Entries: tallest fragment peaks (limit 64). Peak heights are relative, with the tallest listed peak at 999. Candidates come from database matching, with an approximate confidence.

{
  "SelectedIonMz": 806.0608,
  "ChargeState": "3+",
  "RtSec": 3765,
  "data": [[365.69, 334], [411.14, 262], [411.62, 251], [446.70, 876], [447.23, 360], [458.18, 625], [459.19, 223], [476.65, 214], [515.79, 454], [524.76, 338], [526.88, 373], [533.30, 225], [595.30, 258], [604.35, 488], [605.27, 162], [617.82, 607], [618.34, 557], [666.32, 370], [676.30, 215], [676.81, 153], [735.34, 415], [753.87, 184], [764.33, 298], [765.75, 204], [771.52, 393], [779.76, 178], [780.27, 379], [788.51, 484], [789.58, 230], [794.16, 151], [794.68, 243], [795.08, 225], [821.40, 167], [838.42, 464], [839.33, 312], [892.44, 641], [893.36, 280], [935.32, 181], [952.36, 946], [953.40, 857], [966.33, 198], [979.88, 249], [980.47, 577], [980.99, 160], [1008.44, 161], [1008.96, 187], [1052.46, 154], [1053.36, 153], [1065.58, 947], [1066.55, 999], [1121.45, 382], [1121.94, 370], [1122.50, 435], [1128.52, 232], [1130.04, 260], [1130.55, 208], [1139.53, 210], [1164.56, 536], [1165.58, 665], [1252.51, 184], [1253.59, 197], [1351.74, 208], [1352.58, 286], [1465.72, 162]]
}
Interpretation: (+304.21)-EGIC(+57.02)GAC(+57.02)SLVINGDAHGPER - high
Modifications: a TMTpro tag on the N-terminus, carbamidomethylation on C4 and carbamidomethylation on C7 | Monoisotopic mass: 2415.1596 Da | Backbone bonds with an ion: 14 of 19 | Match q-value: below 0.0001 | Residues whose order the peaks leave open: E1-I3, C4-G5, G13-D14, P18-E19
Peak annotations: 458.18 y4 | 459.19 y4+i | 476.65 y9^2 | 533.30 y10^2 | 595.30 y5 | 604.35 b3 | 605.27 b3+i | 666.32 y6 | 676.30 b10^2 | 753.87 y14-H2O^2 | 764.33 b4 or y7-NH3 | 821.40 b5 | 838.42 y8 | 839.33 y8+i | 892.44 b6 | 893.36 b6+i | 935.32 y9-NH3 | 952.36 y9 | 980.47 b16^2 | 1008.96 b17^2 | 1052.46 b7 | 1065.58 y10 | 1121.94 b19^2 | 1139.53 b8 | 1164.56 y11 | 1252.51 b9 | 1351.74 b10

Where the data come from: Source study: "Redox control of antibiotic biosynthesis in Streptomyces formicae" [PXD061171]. Source species: Streptomyces formicae. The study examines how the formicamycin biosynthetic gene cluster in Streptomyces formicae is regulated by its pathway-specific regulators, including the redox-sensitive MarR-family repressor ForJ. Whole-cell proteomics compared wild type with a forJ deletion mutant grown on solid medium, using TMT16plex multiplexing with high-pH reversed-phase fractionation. Conditions of this sample: material: whole-cell biomass; medium: SFM agar; time: 5 days growth. Proteins were subjected to digestion with trypsin. Instrument and fragmentation method: Orbitrap Eclipse, CID. Fragment masses are of low resolution, good to about 0.5 m/z.